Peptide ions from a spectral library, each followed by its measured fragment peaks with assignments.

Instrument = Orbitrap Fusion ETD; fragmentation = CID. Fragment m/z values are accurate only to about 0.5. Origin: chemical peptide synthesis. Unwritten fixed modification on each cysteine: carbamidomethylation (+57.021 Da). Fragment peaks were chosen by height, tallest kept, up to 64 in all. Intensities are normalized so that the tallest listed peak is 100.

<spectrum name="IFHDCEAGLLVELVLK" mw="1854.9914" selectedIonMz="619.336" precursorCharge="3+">
<masses>260.16 261.13 350.80 359.22 407.41 437.35 463.95 465.86 472.33 473.24 484.52 488.25 505.31 508.34 513.41 514.59 522.22 522.84 529.48 532.68 533.36 534.17 556.29 564.98 569.94 571.92 578.75 579.35 591.51 592.39 600.59 601.37 602.32 610.61 628.47 693.05 693.94 700.47 701.43 702.41 742.31 742.97 749.62 750.44 760.26 790.57 799.09 799.95 802.40 806.14 813.51 814.49 815.51 855.65 856.39 873.24 930.30 931.29 983.62 984.61 1043.43 1044.39 1045.40 1156.49</masses>
<heights>10 3 4 9 21 5 5 7 13 4 4 4 3 15 9 6 48 33 3 16 6 4 3 19 10 5 59 65 12 3 6 46 18 4 5 20 4 100 37 6 3 3 25 5 3 6 53 12 3 3 43 19 3 31 7 6 13 6 5 3 32 18 4 4</heights>
<assignment>"y2" "" "y6^2" "y3" "y7^2" "b7^2" "y8^2" "b8^2" "y4" "y4 13C" "" "" "" "" "b9-H2O^2 or b4" "" "b9^2" "" "" "y14^3" "" "" "" "" "b10-H2O^2" "" "b10^2" "" "" "" "" "y5" "y5 13C" "" "b11^2" "b12^2" "" "y6" "y6 13C" "" "" "" "b13^2" "" "" "" "b14^2" "" "b6" "" "y7" "y7 13C" "" "b15^2" "" "b7" "b8" "b8 13C" "y9" "y9 13C" "b9" "b9 13C" "" "b10"</assignment>
</spectrum>
Conf.: 99%